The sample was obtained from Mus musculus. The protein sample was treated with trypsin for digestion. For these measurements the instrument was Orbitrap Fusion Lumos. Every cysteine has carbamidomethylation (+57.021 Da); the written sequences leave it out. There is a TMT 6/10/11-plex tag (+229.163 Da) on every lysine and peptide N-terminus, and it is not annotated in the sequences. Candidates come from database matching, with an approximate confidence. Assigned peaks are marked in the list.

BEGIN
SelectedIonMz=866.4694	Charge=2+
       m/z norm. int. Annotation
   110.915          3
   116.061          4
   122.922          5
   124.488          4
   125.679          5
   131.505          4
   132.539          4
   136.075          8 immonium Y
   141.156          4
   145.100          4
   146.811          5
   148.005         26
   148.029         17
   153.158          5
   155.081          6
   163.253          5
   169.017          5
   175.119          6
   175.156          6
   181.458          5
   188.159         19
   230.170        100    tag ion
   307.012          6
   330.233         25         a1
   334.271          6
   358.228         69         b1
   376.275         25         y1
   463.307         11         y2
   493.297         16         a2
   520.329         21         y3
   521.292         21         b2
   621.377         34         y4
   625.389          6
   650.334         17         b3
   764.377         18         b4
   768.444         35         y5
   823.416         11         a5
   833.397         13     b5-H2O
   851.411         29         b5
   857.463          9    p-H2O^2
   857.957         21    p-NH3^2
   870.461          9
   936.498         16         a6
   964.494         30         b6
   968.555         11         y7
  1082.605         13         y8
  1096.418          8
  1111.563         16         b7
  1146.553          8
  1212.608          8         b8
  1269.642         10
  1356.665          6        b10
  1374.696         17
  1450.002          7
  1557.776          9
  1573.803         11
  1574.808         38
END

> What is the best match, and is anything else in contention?
QYENSIFTGSK 0.99